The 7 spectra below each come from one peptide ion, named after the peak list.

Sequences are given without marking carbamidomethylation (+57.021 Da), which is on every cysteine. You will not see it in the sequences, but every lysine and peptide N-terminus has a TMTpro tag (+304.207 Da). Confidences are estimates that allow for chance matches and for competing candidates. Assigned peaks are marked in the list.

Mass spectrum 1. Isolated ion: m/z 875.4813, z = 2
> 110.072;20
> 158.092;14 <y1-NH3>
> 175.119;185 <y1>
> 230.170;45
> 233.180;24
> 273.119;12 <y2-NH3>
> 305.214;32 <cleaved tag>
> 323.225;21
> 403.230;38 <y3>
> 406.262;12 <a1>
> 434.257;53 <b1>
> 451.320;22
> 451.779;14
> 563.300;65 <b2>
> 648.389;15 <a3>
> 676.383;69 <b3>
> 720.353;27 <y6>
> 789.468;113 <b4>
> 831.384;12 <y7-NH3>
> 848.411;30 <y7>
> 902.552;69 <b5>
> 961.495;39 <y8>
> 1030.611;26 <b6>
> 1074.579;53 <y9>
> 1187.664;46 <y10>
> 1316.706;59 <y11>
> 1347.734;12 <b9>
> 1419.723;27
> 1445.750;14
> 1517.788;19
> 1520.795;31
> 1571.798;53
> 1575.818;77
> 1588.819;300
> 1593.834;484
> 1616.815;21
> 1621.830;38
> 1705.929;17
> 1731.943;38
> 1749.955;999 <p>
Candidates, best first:
* EEILIQSTEIDR, 0.99
Chemical formula: C69[13C]7H129N17[15N]2O27
Error: -0.0 ppm
Measured neutral mass: 1748.948 Da

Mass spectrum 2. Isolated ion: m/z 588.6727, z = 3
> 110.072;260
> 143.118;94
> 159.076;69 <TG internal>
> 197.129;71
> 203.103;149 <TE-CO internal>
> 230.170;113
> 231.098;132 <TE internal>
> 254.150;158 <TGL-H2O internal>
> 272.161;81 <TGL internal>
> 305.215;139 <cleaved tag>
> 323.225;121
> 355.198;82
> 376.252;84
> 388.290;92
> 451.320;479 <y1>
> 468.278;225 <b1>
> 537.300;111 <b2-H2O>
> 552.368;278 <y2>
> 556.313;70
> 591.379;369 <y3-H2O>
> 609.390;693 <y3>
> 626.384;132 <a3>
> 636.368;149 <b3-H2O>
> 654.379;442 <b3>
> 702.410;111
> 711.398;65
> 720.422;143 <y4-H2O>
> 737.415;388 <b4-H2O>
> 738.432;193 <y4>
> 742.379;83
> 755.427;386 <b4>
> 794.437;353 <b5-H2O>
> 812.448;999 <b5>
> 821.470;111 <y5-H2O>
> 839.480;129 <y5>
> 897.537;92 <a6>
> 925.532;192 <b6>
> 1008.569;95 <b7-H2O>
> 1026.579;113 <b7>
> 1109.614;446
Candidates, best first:
* YSVTGLTEGTK, 0.99
Chemical formula: C66[13C]14H132N14[15N]4O25
Error: +0.0 ppm
Measured neutral mass: 1762.996 Da

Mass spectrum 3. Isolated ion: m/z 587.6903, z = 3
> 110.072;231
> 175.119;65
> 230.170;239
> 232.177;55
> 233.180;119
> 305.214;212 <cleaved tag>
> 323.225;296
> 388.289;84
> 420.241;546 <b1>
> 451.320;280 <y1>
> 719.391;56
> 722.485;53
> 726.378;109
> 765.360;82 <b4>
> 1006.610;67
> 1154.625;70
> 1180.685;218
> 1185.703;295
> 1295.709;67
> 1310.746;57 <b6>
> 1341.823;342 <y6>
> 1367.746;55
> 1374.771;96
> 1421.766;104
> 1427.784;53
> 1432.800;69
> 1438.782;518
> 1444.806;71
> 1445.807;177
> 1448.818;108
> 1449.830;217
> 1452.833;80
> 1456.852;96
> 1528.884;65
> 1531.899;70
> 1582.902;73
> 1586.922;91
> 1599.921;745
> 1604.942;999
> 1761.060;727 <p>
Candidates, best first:
* DETDLKK, 0.90
Chemical formula: C59[13C]21H136N12[15N]6O24
Error: -0.6 ppm
Measured neutral mass: 1760.049 Da

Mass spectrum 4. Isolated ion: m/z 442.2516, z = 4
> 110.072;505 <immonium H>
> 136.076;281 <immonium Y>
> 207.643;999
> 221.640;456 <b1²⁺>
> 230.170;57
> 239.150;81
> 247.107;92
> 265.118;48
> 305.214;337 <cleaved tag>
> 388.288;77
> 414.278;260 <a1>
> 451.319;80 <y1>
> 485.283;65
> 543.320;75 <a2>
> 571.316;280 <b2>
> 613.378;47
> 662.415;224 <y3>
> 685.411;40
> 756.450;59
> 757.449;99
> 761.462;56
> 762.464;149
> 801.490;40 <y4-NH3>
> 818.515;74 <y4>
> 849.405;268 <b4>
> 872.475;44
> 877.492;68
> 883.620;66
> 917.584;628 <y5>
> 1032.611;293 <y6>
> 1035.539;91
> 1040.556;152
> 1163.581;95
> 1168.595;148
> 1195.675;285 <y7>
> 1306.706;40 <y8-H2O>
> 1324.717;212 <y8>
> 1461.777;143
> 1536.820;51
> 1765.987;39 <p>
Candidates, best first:
* HEYDVRPNK, 0.99
Chemical formula: C66[13C]14H126N18[15N]4O22
Error: +0.3 ppm
Measured neutral mass: 1764.977 Da

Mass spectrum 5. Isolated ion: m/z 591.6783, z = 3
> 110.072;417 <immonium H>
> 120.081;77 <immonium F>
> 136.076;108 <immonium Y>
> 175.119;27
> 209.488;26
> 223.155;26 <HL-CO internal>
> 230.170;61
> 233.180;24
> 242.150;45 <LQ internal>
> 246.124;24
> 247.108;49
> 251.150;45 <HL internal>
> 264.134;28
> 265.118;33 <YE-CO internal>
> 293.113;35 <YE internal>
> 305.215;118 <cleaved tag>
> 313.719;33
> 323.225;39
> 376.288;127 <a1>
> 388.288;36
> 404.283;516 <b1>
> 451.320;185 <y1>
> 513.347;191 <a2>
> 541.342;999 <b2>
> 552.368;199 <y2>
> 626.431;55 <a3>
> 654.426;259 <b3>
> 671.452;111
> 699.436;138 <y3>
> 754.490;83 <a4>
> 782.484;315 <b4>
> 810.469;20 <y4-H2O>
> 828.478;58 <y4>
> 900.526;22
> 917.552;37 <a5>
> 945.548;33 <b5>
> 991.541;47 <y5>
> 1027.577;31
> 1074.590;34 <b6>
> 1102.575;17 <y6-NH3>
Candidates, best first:
* VHLQYEFTK, 0.99
Chemical formula: C71[13C]14H131N15[15N]4O21
Error: +0.7 ppm
Measured neutral mass: 1772.013 Da

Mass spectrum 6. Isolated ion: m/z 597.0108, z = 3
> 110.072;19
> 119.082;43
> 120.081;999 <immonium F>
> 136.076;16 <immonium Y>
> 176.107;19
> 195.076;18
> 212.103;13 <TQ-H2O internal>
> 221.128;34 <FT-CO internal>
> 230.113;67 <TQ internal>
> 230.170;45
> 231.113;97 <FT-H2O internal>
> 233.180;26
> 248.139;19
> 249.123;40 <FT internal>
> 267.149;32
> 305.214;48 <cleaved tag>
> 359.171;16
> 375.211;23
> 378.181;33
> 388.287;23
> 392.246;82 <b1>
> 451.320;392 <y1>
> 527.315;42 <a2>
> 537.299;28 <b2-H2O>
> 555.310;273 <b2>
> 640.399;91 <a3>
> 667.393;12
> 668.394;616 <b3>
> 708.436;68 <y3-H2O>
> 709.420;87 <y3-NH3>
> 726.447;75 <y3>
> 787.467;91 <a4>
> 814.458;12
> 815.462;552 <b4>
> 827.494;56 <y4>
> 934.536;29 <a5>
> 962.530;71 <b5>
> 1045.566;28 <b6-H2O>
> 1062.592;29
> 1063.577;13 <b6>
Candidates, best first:
* SYLFFTQFK, 0.99
Chemical formula: C76[13C]14H131N13[15N]4O20
Error: -0.1 ppm
Measured neutral mass: 1788.011 Da

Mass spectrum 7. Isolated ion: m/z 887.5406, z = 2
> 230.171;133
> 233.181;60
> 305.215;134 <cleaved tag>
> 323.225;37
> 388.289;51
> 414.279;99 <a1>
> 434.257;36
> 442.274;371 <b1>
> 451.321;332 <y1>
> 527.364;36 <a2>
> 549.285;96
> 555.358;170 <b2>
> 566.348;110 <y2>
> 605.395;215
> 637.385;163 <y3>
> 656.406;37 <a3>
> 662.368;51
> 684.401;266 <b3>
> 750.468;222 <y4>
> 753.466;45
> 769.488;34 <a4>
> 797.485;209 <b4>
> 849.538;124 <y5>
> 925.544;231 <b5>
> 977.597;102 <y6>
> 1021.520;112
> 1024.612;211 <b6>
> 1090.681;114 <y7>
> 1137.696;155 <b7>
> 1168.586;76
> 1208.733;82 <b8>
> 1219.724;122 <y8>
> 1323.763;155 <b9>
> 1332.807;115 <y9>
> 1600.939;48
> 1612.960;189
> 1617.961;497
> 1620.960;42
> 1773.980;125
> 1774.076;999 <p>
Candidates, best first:
* HIEIQVLADK, 0.99
Chemical formula: C68[13C]14H138N16[15N]4O22
Error: +1.2 ppm
Measured neutral mass: 1773.067 Da

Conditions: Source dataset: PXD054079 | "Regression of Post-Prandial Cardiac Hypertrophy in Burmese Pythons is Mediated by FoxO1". Material from Python bivittatus was analysed. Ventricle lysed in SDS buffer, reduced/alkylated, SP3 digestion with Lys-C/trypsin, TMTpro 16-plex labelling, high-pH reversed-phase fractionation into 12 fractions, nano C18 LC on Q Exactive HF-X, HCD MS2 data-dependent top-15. Digestion was done with trypsin. Instrument: Q Exactive HF-X. Note that fragments of known charge are reported as if singly charged.